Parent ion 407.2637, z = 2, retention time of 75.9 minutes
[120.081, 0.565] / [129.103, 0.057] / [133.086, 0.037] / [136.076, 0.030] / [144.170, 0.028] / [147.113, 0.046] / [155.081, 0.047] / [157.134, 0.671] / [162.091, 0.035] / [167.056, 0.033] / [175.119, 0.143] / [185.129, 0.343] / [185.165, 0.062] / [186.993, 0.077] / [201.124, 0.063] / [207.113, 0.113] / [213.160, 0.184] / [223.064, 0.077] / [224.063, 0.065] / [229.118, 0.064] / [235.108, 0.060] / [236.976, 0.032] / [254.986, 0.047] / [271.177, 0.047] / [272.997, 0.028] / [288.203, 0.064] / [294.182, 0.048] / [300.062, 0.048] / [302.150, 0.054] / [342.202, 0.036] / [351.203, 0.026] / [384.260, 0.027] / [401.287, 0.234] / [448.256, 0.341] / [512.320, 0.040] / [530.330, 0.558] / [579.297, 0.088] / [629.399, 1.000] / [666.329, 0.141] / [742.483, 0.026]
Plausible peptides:
1. ALVELLR (prob. 0.99)
Elemental formula: C37H68N10O10
Error: +1.1 ppm
Cleavages seen: 6 of 6
Protein: Rho guanine nucleotide exchange factor 2 (ARHGEF2, Q92974)
Residues: 603-609
Taxon: Homo sapiens
Annotation:
[120.081, 0.565] <?> / [129.103, 0.057] <?> / [133.086, 0.037] <?> / [136.076, 0.030] <?> / [144.170, 0.028] <?> / [147.113, 0.046] <?> / [155.081, 0.047] <?> / [157.134, 0.671] <a2> / [162.091, 0.035] <?> / [167.056, 0.033] <?> / [175.119, 0.143] <y1> / [185.129, 0.343] <b2> / [185.165, 0.062] <internal LV-28> / [186.993, 0.077] <?> / [201.124, 0.063] <internal VE-28> / [207.113, 0.113] <?> / [213.160, 0.184] <internal LV> / [223.064, 0.077] <?> / [224.063, 0.065] <?> / [229.118, 0.064] <internal VE> / [235.108, 0.060] <?> / [236.976, 0.032] <?> / [254.986, 0.047] <?> / [271.177, 0.047] <y2-17> / [272.997, 0.028] <?> / [288.203, 0.064] <y2> / [294.182, 0.048] <?> / [300.062, 0.048] <?> / [302.150, 0.054] <?> / [342.202, 0.036] <internal LVE> / [351.203, 0.026] <?> / [384.260, 0.027] <y3-17> / [401.287, 0.234] <y3> / [448.256, 0.341] <?> / [512.320, 0.040] <y4-18> / [530.330, 0.558] <y4> / [579.297, 0.088] <?> / [629.399, 1.000] <y5> / [666.329, 0.141] <?> / [742.483, 0.026] <y6>

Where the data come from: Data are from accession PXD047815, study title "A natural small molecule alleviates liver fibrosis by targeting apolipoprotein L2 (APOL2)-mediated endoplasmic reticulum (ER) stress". Species of origin: Homo sapiens. Recorded for this sample: strain: LX-2; material: cell lysate; treatment: TGF-β1. Proteins were proteolysed with trypsin. Acquired on Q Exactive with HCD.